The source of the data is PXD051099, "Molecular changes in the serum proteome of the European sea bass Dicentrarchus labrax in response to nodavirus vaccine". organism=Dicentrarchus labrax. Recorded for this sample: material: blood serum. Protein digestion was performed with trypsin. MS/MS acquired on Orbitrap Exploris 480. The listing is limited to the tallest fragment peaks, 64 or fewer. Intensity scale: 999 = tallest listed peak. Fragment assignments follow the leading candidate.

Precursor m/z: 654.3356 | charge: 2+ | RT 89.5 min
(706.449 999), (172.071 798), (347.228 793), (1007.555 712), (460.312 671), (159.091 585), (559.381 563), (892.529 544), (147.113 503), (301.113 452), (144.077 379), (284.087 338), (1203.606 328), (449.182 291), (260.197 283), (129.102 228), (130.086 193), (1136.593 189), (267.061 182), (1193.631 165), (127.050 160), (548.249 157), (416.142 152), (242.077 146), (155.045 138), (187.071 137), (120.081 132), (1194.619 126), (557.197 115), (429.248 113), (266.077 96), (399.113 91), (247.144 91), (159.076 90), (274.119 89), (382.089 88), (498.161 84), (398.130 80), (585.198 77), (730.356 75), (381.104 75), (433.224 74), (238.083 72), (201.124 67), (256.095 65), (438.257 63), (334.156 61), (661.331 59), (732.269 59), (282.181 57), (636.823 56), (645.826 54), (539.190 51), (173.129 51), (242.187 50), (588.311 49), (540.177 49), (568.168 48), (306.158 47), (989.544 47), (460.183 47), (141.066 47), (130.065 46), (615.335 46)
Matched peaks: y1 (147.113), y2 (260.197), y3 (347.228), y4 (460.312), y5 (559.381), y6 (706.449), y7 (892.529), y8 (1007.555), y9 (1136.593), b2 (172.071), b3 (301.113), b4 (416.142), y1-H2O (129.102), y1-NH3 (130.086), y2-H2O (242.187), y7-NH3^2+ (438.257), y8-H2O (989.544), y10-H2O^2+ (588.311), b2-NH3 (155.045), b3-NH3 (284.087), b4-H2O (398.130), b4-NH3 (399.113), b5-NH3 (585.198), a2 (144.077), precursor-NH3^2+ (645.826), int. GE-CO (159.076), int. LS-CO (173.129), int. GE (187.071), int. LS (201.124), int. FV (247.144), int. WF-CO (306.158), int. WF (334.156), int. WFV (433.224), int. DWF (449.182), int. DWFV (548.249), F immonium (120.081), W immonium (159.091)
Top candidate: NGEDWFVLSLK
Reliability: high, 99%
Chemical formula: C61H90N14O18 | Calculated monoisotopic mass: 1306.6558 Da | Mass error: +0.7 ppm | Cleavages seen: 9 of 10 | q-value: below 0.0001 | Organism: Dicentrarchus labrax | Measured neutral mass: 1306.657 Da | Residues whose order the peaks leave open: N1-G2